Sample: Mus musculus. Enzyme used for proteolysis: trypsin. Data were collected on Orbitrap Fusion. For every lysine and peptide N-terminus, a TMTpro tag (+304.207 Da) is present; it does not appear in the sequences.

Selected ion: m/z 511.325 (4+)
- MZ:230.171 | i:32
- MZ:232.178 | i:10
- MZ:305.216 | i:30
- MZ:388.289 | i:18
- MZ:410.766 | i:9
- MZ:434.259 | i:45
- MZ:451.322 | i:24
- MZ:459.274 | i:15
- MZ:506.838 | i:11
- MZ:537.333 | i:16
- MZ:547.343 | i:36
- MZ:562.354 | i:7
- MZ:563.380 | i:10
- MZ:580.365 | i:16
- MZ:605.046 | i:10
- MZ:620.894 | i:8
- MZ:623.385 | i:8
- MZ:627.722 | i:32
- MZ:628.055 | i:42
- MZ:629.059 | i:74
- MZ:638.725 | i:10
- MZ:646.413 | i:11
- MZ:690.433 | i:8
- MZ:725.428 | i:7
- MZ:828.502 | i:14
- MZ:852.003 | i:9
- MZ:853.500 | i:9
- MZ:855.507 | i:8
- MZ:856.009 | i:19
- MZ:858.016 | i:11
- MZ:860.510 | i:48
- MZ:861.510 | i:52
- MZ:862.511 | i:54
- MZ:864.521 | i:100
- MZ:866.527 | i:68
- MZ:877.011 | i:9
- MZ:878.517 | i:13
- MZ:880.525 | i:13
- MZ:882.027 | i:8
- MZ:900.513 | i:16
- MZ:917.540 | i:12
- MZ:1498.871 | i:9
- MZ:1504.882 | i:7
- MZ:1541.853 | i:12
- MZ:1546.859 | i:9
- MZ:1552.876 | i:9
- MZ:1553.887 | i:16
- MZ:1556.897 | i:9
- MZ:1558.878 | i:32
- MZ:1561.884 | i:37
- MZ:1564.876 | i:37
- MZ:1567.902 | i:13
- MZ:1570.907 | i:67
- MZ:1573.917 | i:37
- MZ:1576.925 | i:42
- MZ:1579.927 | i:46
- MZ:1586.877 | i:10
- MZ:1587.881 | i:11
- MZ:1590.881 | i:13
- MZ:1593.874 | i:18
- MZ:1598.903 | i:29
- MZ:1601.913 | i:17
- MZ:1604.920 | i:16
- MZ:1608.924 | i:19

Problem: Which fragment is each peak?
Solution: 451.32 [y1], 580.37 [y2], 506.84 [y3^2+], 563.38 [y4^2+], 620.89 [y5^2+], 434.26 [b1], 547.34 [b2], 646.41 [b3], 917.54 [b5], 459.27 [b5^2+], 562.35 [y2-H2O], 690.43 [y6-NH3^2+], 900.51 [b5-NH3], 305.22 [tag ion]

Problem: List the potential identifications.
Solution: EIVRDIKEK, confident

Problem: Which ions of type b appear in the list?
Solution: b1, b2, b3 and b5.

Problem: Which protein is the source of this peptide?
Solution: Actin, cytoplasmic 2 (Actg1, P63260), residues 207 to 215; it is shared, with other genes numbering 6.